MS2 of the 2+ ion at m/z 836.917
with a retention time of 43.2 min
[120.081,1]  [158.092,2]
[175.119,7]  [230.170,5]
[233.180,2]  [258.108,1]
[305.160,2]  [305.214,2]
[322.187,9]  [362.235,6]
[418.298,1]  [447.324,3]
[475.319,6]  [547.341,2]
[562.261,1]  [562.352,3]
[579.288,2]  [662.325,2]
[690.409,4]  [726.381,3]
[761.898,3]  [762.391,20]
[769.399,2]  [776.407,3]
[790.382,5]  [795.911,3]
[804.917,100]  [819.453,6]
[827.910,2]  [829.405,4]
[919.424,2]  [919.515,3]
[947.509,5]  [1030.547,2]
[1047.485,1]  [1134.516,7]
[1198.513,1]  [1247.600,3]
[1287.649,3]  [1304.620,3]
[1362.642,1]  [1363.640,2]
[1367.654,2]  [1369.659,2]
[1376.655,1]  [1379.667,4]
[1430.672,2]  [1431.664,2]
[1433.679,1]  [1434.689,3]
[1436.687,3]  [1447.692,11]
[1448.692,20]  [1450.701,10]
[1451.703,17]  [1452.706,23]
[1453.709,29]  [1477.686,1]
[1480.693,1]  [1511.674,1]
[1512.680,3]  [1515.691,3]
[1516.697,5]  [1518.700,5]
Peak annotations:
- 175.12: y1 +R
- 322.19: y2 +F
- 579.29: y4 +QE
- 1198.51: y9
- 362.24: b1 +[TMTpro]-G
- 475.32: b2 +I
- 562.35: b3 +S
- 690.41: b4 +Q
- 819.45: b5 +E
- 947.51: b6 +Q
- 158.09: y1-NH3
- 305.16: y2-NH3
- 562.26: y4-NH3
- 662.33: y5-CH4SO
- 790.38: y6-CH4SO
- 919.42: y7-CH4SO
- 1047.49: y8-CH4SO
- 1134.52: y9-CH4SO
- 1247.60: y10-CH4SO
- 1030.55: b7-CH4SO
- 1287.65: b9-CH4SO
- 1480.69: b10-H2O
- 447.32: a2
- 919.52: a6
- 804.92: precursor-CH4SO++
- 827.91: precursor-H2O++
- 120.08: Imm-F
- 305.21: whole tag
Matches:
1. [TMTpro]-GISQEQM[Oxidation]QEFR | secure, 99%
PTMs: a TMTpro tag on the N-terminus and oxidation on M7; Formula: C64[13C]7H114N18[15N]2O24S; Cleavages seen: 9 of 10

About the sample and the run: Organism of origin: Homo sapiens. The digest was prepared with trypsin. The peptide ions were fragmented by HCD; the mass spectrometer was Orbitrap Exploris 480.